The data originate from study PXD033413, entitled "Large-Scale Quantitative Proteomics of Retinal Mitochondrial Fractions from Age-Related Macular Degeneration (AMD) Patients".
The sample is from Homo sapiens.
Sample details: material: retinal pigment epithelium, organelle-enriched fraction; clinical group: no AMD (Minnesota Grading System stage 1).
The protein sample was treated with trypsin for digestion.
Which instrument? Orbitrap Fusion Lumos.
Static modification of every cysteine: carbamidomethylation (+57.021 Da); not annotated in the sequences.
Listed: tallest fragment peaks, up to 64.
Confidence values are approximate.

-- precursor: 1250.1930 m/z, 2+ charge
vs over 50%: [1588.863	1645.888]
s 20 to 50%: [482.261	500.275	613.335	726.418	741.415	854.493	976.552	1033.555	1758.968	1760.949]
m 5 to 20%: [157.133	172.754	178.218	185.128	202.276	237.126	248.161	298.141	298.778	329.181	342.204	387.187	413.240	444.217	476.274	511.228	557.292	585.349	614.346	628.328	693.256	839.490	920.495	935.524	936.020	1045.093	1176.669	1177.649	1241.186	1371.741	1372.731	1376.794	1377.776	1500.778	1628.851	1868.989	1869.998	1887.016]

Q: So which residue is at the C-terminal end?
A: Lysine, i.e. K.

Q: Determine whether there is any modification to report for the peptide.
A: No modification to report.

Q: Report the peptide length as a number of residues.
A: Length: 23 residues.

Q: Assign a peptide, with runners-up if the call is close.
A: ALLDSLQLGPDSLTVHLIHEVTK
Reliability: 0.99

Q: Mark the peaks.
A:
| m/z | ion |
|---|---|
| 248.161 | y2 |
| 476.274 | y4 |
| 613.335 | y5 |
| 726.418 | y6 |
| 839.490 | y7 |
| 976.552 | y8 |
| 1176.669 | y10 |
| 1376.794 | y12 |
| 1588.863 | y14 |
| 1645.888 | y15 |
| 1758.968 | y16 |
| 1887.016 | y17 |
| 185.128 | b2 |
| 413.240 | b4 |
| 500.275 | b5 |
| 741.415 | b7 |
| 854.493 | b8 |
| 1628.851 | y15-NH3 |
| 1868.989 | y17-H2O |
| 482.261 | b5-H2O |
| 1869.998 | b18-NH3 |
| 935.524 | b18-NH3++ |
| 157.133 | a2 |
| 1241.186 | prec-H2O++ |
| 329.181 | internal-SLQ |
| 342.204 | internal-LLD |
| 936.020 | b18-NH3++ isotope |